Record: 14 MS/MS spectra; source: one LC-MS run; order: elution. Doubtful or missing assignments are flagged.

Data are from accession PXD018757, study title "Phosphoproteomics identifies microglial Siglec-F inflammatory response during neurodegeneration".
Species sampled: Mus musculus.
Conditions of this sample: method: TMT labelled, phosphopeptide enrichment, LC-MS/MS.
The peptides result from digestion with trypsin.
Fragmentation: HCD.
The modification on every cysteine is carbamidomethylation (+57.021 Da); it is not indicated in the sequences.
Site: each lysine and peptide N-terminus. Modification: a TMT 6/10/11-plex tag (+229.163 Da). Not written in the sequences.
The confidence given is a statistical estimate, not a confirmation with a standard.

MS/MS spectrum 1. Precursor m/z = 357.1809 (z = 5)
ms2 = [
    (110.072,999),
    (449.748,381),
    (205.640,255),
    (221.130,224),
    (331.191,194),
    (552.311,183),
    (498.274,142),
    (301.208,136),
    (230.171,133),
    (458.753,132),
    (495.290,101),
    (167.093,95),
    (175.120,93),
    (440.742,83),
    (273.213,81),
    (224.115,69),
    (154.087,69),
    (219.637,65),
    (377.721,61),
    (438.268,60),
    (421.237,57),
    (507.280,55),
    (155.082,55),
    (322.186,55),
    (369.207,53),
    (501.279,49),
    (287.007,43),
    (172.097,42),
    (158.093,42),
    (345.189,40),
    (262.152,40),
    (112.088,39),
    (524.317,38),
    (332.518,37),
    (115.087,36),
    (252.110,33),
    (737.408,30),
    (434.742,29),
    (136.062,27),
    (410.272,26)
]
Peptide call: AHGGHPGSPRGS[+79.9663]LSR
Reliability: about even
Competing matches: AHGGHPGS[+79.9663]PRGSLSR [less likely]; AHGGHPGSPRGSLS[+79.9663]R [less likely]
Localization is not certain.
Observed mass: 1780.868 Da
Annotation (best match):
H immonium	110.072
R-NH3 immonium	112.088
PG internal	155.082
y1-NH3	158.093
y1	175.120
b2 2+	219.637
whole tag	230.171
HGG internal	252.110
y2	262.152
a1	273.213
b1	301.208
b5 2+	345.189
y7-H3PO4 2+	377.721
a2	410.272
y8-H3PO4 2+	421.237
b2	438.268
y9-H3PO4 2+	449.748
b3	495.290
y10-H3PO4 2+	498.274
y5-H3PO4	501.279
a4	524.317
b4	552.311

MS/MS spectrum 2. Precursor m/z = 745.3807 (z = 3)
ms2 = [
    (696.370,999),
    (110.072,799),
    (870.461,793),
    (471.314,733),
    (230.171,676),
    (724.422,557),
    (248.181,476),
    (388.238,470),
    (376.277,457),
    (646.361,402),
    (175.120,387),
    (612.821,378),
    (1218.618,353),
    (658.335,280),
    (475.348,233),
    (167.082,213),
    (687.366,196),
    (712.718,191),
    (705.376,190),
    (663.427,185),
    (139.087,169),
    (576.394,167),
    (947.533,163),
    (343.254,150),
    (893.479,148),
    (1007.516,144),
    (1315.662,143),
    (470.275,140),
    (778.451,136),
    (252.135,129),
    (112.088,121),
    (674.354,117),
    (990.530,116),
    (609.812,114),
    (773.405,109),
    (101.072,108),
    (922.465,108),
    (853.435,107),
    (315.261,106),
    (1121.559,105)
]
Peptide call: IQPSS[+79.9663]PPPNHPSNHLFR
Reliability: more likely than not
Competing matches: IQPS[+79.9663]SPPPNHPSNHLFR [less likely]
Localization is not certain.
Observed mass: 2233.120 Da
Annotation (best match):
Q immonium	101.072
H immonium	110.072
R-NH3 immonium	112.088
y1	175.120
whole tag	230.171
a1	315.261
b1	343.254
b2	471.314
y10 2+	609.812
y11 2+	658.335
p-H3PO4 3+	712.718
b5-H3PO4	724.422
y6	773.405
y7-NH3	853.435
y7	870.461
y8	1007.516
y9	1121.559
y10	1218.618
y11	1315.662

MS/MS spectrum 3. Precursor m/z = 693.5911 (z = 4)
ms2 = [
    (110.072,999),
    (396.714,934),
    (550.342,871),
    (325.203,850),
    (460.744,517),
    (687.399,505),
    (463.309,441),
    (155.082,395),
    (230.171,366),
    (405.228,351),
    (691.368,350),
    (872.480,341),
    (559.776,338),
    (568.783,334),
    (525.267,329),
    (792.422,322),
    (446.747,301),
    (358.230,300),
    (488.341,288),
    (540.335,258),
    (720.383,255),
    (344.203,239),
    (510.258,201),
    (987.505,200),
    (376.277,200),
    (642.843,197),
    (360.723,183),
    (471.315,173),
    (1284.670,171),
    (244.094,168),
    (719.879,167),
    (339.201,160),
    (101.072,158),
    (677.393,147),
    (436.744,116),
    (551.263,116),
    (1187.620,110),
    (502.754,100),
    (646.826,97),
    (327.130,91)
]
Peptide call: QLS[+79.9663]HDQESVGPPSLDGQHSSK
Reliability: almost certain
Explained intensity: 79%; Observed mass: 2770.335 Da
Annotation:
Q immonium	101.072
H immonium	110.072
GP internal	155.082
whole tag	230.171
DQ internal	244.094
b4-H3PO4 2+	339.201
y4 2+	344.203
b1	358.230
y1	376.277
b5-H3PO4 2+	396.714
y6 2+	436.744
b6-H3PO4 2+	460.744
y2	463.309
b2	471.315
PPSLD internal	510.258
b7-H3PO4 2+	525.267
b3-H3PO4	540.335
y3	550.342
b8-H3PO4 2+	568.783
y10 2+	642.843
b10-H3PO4 2+	646.826
b4-H3PO4	677.393
y4	687.399
y11 2+	691.368
y12 2+	719.879
y12 2+ iso1	720.383
b5-H3PO4	792.422
y6	872.480
y7	987.505
y9	1187.620
y10	1284.670

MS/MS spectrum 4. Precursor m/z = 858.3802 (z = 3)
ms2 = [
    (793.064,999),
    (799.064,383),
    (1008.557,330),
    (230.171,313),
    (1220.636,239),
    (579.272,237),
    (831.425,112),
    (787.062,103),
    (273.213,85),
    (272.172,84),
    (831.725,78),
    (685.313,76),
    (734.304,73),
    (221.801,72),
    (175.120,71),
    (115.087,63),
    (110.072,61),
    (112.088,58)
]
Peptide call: T[+79.9663]NSSDSERS[+79.9663]PDLGHSTQIPR
Reliability: less likely
Competing matches: TNSS[+79.9663]DSERS[+79.9663]PDLGHSTQIPR [less likely]; TNS[+79.9663]SDSERS[+79.9663]PDLGHSTQIPR [less likely]
Localization is not certain.
Observed mass: 2572.119 Da
Annotation (best match):
H immonium	110.072
R-NH3 immonium	112.088
y1	175.120
whole tag	230.171
y2	272.172
y12-H2O 2+	685.313
b11-H3PO4 2+	734.304
y15-H3PO4 2+	831.425
y9	1008.557
y11	1220.636

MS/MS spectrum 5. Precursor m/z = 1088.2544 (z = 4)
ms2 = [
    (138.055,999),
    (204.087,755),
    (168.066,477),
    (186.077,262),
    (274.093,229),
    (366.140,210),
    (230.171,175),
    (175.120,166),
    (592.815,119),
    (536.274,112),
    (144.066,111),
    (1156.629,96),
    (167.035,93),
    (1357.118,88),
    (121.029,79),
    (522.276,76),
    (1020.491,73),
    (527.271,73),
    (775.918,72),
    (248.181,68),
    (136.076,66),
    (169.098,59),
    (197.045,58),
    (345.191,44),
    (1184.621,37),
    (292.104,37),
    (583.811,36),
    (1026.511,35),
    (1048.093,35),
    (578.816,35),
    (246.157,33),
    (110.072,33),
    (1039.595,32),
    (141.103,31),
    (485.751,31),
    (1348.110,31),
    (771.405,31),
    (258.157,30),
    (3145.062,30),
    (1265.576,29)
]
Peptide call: no reliable match
Observed mass: 4348.988 Da

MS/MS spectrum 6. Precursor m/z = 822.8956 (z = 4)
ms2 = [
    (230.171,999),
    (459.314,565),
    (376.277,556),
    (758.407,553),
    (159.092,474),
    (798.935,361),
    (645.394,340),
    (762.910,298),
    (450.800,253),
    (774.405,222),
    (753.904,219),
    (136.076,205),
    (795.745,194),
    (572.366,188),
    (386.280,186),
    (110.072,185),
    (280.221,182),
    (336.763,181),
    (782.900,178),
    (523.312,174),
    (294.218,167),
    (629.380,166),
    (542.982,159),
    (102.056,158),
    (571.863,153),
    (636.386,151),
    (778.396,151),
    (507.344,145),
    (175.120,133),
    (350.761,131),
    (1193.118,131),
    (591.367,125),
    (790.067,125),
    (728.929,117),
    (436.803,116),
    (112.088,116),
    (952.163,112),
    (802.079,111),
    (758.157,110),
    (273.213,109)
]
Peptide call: KIAELEEERS[+79.9663]QGSTSNS[+79.9663]DWM[+15.9949]K
Reliability: less likely
Competing matches: KIAELEEERSQGS[+79.9663]TSNS[+79.9663]DWM[+15.9949]K [less likely]; KIAELEEERSQGSTS[+79.9663]NS[+79.9663]DWM[+15.9949]K [less likely]; KIAELEEERS[+79.9663]QGS[+79.9663]TSNSDWM[+15.9949]K [less likely]
Localization is not certain.
Observed mass: 3287.553 Da
Annotation (best match):
E immonium	102.056
R-NH3 immonium	112.088
W immonium	159.092
whole tag	230.171
b1 2+	294.218
b2 2+	350.761
y1	376.277
b3 2+	386.280
b4 2+	450.800
y2-CH4SO	459.314
b5 2+	507.344
y2	523.312
b6 2+	571.863
b6 2+ iso1	572.366
b7 2+	636.386
y3-CH4SO	645.394

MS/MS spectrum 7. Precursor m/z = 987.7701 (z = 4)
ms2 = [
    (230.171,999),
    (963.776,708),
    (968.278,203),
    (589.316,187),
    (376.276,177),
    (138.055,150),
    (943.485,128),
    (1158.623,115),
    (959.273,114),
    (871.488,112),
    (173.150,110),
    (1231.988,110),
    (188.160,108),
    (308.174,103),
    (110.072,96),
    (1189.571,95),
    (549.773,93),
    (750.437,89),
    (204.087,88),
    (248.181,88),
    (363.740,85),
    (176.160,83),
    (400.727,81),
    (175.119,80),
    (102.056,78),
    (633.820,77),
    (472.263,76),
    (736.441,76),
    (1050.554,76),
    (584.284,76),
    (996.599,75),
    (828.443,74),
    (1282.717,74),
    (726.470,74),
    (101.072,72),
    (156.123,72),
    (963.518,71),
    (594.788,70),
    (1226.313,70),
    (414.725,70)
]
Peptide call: TGSNIS[+79.9663]GASSDVSLDEQYKHQLEETKK
Reliability: about even
Observed mass: 3947.051 Da
Annotation:
Q immonium	101.072
E immonium	102.056
H immonium	110.072
whole tag	230.171
y1	376.276
b4	589.316
b7-H3PO4	828.443

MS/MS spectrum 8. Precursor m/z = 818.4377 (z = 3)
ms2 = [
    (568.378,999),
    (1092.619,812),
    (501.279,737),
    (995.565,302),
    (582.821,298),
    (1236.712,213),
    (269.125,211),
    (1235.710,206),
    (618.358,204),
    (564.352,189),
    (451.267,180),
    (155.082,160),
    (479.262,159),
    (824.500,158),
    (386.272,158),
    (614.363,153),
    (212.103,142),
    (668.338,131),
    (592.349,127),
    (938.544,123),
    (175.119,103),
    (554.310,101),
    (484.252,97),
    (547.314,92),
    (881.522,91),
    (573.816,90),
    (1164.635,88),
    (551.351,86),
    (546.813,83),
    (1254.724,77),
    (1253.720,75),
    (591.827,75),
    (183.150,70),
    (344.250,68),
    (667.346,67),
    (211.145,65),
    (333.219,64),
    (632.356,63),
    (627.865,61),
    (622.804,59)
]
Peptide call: RLS[+79.9663]PPGGSGSGVPGGGPLLPTAGR
Reliability: highly likely
Explained intensity: 74%; Observed mass: 2452.291 Da
Annotation:
PG internal	155.082
y1	175.119
PL-CO internal	183.150
PL internal	211.145
PGG internal	212.103
PGGG internal	269.125
b4-H3PO4 2+	333.219
b1	386.272
PGGGPL internal	479.262
y5-NH3	484.252
y5	501.279
y12 2+	546.813
y12 2+ iso1	547.314
b10-H3PO4 2+	554.310
b3-H3PO4	568.378
b11-H3PO4 2+	582.821
y6	614.363
b11-H2O 2+	622.804
b12-H3PO4 2+	632.356
y8	824.500
y9	881.522
y10	938.544
y11	995.565
y12	1092.619
b11-H3PO4	1164.635

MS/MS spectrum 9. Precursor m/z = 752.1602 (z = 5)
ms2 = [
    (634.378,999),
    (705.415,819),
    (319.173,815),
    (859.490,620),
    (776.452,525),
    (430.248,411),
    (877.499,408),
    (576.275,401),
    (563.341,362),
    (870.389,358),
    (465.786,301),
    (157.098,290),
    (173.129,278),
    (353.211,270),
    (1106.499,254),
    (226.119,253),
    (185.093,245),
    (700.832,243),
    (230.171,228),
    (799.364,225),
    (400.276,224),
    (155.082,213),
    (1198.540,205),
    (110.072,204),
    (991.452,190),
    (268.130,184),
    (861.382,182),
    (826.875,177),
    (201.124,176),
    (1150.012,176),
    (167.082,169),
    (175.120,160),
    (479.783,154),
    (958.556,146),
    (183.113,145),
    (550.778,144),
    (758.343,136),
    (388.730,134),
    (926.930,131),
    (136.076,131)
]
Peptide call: GLYAAATVISSPSTEELSHDQGDRAS[+79.9663]LDAADSGR
Reliability: almost certain
Explained intensity: 78%; Observed mass: 3755.765 Da
Annotation:
H immonium	110.072
Y immonium	136.076
SP-CO internal	157.098
SP-H2O internal	167.082
TV-CO internal	173.129
y1	175.120
TV-H2O internal	183.113
SP internal	185.093
TV internal	201.124
whole tag	230.171
y3	319.173
b2	400.276
y11-H3PO4 2+	550.778
b3	563.341
y6	576.275
b4	634.378
y14-H3PO4 2+	700.832
b5	705.415
y15-H3PO4 2+	758.343
b6	776.452
y16-H3PO4 2+	826.875
b7-H2O	859.490
y17-H3PO4 2+	870.389
b7	877.499
y18-H3PO4 2+	926.930
b8-H2O	958.556
y19-H3PO4 2+	991.452
y21-H3PO4 2+	1106.499
y22-H3PO4 2+	1150.012

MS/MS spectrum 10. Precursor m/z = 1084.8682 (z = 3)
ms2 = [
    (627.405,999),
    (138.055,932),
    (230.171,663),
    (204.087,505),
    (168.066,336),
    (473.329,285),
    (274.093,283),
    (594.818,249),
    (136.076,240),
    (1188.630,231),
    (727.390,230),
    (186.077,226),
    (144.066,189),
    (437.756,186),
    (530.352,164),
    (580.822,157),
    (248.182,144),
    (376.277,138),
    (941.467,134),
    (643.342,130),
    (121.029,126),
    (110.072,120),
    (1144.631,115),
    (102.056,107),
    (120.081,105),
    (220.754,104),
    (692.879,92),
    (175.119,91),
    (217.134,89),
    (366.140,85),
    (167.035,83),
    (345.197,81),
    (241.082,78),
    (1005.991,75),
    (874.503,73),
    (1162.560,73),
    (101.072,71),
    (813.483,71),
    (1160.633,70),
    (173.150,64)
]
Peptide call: DGKDQGEPVS[+79.9663]PSEDEPFSWPGPK
Reliability: almost certain
Explained intensity: 52%; Observed mass: 3251.583 Da
Annotation:
Q immonium	101.072
E immonium	102.056
F immonium	120.081
whole tag	230.171
b1	345.197
y1	376.277
b4 2+	437.756
y2	473.329
y3	530.352
b7 2+	594.818
y4	627.405
b8 2+	643.342
b9 2+	692.879
b10-H3PO4 2+	727.390
y5	813.483
b4	874.503
b14-H3PO4 2+	941.467
b15-H3PO4 2+	1005.991
y8	1144.631
a7	1160.633
b7	1188.630

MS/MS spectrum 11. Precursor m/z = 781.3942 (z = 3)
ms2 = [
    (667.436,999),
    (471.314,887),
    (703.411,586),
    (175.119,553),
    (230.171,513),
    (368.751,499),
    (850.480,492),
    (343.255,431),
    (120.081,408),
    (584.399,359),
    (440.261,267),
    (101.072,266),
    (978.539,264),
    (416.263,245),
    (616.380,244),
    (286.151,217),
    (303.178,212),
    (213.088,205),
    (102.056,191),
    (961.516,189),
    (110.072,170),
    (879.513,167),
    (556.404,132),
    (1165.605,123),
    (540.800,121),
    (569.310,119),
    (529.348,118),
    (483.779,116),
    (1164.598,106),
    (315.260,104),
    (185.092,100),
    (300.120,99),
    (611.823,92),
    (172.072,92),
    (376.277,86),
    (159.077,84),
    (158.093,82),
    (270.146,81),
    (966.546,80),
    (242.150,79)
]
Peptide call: LQIT[+79.9663]PDSNGEQFSSLIQR
Reliability: almost certain
Explained intensity: 84%; Observed mass: 2341.161 Da
Annotation:
Q immonium	101.072
E immonium	102.056
F immonium	120.081
y1-NH3	158.093
NG internal	172.072
y1	175.119
PD-CO internal	185.092
PD internal	213.088
whole tag	230.171
QI internal	242.150
y2-NH3	286.151
PDS internal	300.120
y2	303.178
a1	315.260
b1	343.255
y3	416.263
b2	471.314
y4	529.348
a3	556.404
b3	584.399
y5	616.380
b4-H3PO4	667.436
y6	703.411
y7	850.480
b6-H3PO4	879.513
y8-NH3	961.516
b7-H3PO4	966.546
y8	978.539
y10	1164.598
y10 iso1	1165.605

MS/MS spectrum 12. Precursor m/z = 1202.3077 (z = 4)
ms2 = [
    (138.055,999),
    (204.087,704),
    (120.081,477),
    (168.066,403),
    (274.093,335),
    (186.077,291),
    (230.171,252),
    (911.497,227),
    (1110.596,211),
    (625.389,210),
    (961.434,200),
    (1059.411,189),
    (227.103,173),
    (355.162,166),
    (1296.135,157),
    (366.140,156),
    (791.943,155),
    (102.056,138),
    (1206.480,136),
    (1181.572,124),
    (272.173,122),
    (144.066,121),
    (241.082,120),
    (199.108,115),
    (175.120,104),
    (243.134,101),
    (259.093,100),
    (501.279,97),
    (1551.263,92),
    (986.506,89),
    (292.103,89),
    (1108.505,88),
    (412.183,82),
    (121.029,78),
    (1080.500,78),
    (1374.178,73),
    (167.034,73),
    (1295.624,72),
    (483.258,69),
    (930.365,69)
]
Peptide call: TS[+79.9663]ESSEEFLEEEPEQGVIDFEDESGDKDAQPALETQPR
Reliability: less likely
Competing matches: TSES[+79.9663]SEEFLEEEPEQGVIDFEDESGDKDAQPALETQPR [less likely]; TSESS[+79.9663]EEFLEEEPEQGVIDFEDESGDKDAQPALETQPR [less likely]; T[+79.9663]SESSEEFLEEEPEQGVIDFEDESGDKDAQPALETQPR [less likely]
Localization is not certain.
Observed mass: 4805.202 Da
Annotation (best match):
E immonium	102.056
F immonium	120.081
y1	175.120
whole tag	230.171
y2	272.173
PEQ internal	355.162
PEQG internal	412.183
y4	501.279
y12 2+	791.943
y8	911.497
b6	930.365
b7-H3PO4	961.434
b7	1059.411
b8-H3PO4	1108.505
y10	1110.596
y19 2+	1181.572
b8	1206.480
y21 2+	1295.624
y21 2+ iso1	1296.135

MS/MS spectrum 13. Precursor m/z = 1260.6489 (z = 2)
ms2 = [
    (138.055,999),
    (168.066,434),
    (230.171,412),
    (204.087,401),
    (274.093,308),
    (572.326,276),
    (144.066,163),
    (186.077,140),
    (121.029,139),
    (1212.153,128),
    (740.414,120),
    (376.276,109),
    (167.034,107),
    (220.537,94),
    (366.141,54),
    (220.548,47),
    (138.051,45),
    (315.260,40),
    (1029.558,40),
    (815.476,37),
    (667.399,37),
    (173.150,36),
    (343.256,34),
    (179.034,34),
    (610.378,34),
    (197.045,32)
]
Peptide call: LGGDVS[+79.9663]PTQIDVSQFGSFK
Reliability: highly likely
Explained intensity: 26%; Observed mass: 2519.283 Da
Annotation:
whole tag	230.171
a1	315.260
b1	343.256
y1	376.276
b4	572.326
y3	610.378
y4	667.399
b6-H3PO4	740.414
y7	1029.558

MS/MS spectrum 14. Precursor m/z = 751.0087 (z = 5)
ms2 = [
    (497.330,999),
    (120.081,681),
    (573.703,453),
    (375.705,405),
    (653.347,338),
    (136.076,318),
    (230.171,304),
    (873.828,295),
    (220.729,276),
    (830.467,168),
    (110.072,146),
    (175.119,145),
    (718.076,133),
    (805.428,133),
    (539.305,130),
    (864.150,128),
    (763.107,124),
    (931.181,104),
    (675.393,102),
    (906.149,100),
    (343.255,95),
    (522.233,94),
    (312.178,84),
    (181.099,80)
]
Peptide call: LAT[+79.9663]PEDKQDIDKQYVGFATLPNQVHR
Reliability: highly likely
Explained intensity: 64%; Observed mass: 3750.007 Da
Annotation:
H immonium	110.072
F immonium	120.081
Y immonium	136.076
y1	175.119
whole tag	230.171
y2	312.178
b1	343.255
y6 2+	375.705
b3-H3PO4	497.330
y4	539.305
y5	653.347
b17 3+	906.149